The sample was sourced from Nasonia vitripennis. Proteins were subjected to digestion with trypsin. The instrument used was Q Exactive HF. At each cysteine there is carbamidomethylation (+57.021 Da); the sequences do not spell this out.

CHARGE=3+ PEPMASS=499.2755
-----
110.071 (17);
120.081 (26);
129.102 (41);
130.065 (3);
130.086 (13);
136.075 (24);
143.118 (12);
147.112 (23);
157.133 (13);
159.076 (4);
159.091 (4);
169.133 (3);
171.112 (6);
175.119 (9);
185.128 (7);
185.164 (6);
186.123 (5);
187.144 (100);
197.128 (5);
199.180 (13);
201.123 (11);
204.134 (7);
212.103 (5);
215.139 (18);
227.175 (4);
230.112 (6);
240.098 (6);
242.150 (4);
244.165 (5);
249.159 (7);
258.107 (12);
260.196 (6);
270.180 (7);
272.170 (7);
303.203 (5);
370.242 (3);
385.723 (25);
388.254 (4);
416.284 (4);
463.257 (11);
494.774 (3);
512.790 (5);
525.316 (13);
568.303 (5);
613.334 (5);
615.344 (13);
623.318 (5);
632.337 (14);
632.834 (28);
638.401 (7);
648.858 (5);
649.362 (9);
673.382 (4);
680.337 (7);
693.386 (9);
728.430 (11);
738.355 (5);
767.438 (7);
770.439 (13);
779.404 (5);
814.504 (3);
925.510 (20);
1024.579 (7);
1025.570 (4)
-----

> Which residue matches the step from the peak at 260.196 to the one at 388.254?
Taking the difference yields 128.058, in agreement with glutamine (Q), residue mass 128.059.

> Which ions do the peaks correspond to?
ion	m/z
y1	147.112
y2	260.196
y3	388.254
y4	525.316
y5	638.401
y6	767.438
y8	925.510
y8²⁺	463.257
y9	1024.579
y9²⁺	512.790
b2	215.139
y1-H2O	129.102
y1-NH3	130.086
y3-H2O	370.242
y10-H2O²⁺	568.303
y11-H2O²⁺	632.337
y11-NH3²⁺	632.834
b2-H2O	197.128
a2	187.144
internal-GT	159.076
internal-QE-CO	230.112
internal-QE-H2O	240.098
internal-LQ	242.150
internal-QE	258.107
imm H	110.071

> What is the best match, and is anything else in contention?
TLQEVGTELHQIK
Chance of being right: 0.99